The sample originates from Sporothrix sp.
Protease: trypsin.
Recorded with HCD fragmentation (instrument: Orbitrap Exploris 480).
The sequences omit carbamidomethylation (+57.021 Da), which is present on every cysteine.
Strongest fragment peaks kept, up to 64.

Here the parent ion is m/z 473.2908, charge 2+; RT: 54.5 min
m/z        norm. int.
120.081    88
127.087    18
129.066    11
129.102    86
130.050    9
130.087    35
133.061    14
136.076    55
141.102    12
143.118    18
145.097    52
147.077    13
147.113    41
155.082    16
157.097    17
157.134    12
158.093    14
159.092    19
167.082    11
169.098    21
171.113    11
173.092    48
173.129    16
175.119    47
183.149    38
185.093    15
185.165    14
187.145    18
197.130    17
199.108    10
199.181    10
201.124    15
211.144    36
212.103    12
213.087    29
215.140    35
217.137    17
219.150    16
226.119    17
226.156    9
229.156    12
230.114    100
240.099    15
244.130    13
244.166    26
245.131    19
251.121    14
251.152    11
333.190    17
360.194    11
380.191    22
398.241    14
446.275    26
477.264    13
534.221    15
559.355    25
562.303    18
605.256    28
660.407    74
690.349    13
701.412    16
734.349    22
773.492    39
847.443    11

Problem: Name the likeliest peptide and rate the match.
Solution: TAITLLASR
ID confidence: confident
Close rivals: none close

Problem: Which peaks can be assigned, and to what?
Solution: 660.407 y6, 145.097 a2, 173.092 b2, 175.119 y1, 773.492 y7, 446.275 y4, 559.355 y5, 333.190 y3, 155.082 b2-H2O, 158.093 y1-NH3

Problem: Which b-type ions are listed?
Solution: b2.

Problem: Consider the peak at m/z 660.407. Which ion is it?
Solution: The peak at m/z 660.407 is assigned to y6, which represents the last 6 residues (TLLASR), charge 1+.